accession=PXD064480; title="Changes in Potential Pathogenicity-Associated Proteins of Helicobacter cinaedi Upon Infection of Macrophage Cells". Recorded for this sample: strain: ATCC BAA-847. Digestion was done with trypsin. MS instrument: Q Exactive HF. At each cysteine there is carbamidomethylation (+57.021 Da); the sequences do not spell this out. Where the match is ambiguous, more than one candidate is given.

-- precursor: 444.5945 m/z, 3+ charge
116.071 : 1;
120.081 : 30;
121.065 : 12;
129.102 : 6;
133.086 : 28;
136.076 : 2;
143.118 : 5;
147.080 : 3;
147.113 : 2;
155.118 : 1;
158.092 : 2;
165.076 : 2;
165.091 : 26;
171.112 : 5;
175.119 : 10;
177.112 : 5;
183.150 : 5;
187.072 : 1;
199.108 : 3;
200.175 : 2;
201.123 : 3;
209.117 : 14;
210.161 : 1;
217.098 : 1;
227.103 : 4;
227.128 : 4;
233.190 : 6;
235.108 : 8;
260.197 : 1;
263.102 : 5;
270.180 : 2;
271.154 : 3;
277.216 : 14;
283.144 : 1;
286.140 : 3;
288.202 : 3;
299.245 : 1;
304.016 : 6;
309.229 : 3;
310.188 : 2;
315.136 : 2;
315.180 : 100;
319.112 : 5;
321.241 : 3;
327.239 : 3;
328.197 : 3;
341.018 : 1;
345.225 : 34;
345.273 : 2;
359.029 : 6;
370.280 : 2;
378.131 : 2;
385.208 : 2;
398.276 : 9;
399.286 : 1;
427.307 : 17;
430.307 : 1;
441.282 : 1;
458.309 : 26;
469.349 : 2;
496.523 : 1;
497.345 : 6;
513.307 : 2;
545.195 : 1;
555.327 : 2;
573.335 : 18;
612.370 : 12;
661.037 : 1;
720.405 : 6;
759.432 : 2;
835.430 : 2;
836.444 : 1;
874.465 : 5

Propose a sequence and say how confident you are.
KVVAVDFDIGLR
Confidence in the match: very high
Next best: none in contention

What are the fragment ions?
175.119 y1+ | 288.202 y2+ | 345.225 y3+ | 458.309 y4+ | 573.335 y5+ | 720.405 y6+ | 835.430 y7+ | 327.239 b3+ | 398.276 b4+ | 497.345 b5+ | 612.370 b6+ | 874.465 b8+ | 158.092 y1-NH3+ | 328.197 y3-NH3+ | 441.282 y4-NH3+ | 555.327 y5-H2O+ | 210.161 b2-H2O+ | 309.229 b3-H2O+ | 155.118 b3-H2O++ | 200.175 a2+ | 299.245 a3+ | 370.280 a4+ | 469.349 a5+ | 270.180 int(VVA) | 286.140 int(AVD) | 378.131 int(DFD) | 385.208 int(VAVD) | 120.081 immonium F

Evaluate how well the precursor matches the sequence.
The calculated value is m/z 444.5942, and the resulting error is +0.6 ppm.

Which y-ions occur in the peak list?
y1, y2, y3, y4, y5, y6 and y7.

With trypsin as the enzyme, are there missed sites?
The enzyme failed to cut after K1, giving a count of 1.

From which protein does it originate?
Septum site-determining protein MinD (minD, A0AAI8MPW2), residues 37 to 48.